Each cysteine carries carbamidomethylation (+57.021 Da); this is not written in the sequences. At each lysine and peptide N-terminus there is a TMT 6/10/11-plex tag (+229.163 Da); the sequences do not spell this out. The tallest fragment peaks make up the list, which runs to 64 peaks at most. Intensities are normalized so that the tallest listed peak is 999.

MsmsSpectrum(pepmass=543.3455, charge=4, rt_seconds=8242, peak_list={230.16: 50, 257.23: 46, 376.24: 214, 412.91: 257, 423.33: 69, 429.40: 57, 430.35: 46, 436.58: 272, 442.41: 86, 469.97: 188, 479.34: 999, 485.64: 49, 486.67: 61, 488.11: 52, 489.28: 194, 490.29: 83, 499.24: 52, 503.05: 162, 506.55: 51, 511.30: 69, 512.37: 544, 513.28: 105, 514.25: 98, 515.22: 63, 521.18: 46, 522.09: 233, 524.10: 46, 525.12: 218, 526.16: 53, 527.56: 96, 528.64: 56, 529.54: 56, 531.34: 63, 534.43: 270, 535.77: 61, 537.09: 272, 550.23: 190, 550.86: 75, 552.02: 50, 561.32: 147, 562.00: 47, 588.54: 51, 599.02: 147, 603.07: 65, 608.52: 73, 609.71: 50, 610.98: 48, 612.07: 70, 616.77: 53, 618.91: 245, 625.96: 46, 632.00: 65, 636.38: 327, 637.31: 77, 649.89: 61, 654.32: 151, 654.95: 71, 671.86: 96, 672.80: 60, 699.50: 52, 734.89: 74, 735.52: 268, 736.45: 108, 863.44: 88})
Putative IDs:
  IKGTLQHAQVFLK: 99%
Formula: C93[13C]12H175N22[15N]3O23; Theoretical neutral mass: 2169.3606 Da; Precursor error: -3.6 ppm; Matched intensity: 53%; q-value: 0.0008; Source protein: Cystathionine gamma-lyase (Cth, P18757); Location: 317-329; Protein's organism: Rattus norvegicus; Order taken from the database: I1-Q6
Identified fragments:
376.24: y1
412.91: b7(3+)
436.58: b8(3+)
479.34: b9(3+)
489.28: y2
490.29: y2+i
512.37: b10(3+)
550.23: b6(2+)
561.32: b11(3+)
599.02: b12(3+)
618.91: b7(2+)
636.38: y3
637.31: y3+i
654.32: b8(2+)
735.52: y4
736.45: y4+i
863.44: y5

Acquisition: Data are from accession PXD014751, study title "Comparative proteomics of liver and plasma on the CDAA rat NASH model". The analysed material came from Rattus norvegicus. Sample conditions: strain: Han Wistar (RjHan:WI); time: 12 weeks on diet; diet: CDAA and CSAA animals mixed in one TMT plex. Digestion protease: trypsin. The mass spectrometer used was Orbitrap Fusion Lumos, with CID as the fragmentation method. Fragment m/z values are accurate only to about 0.5.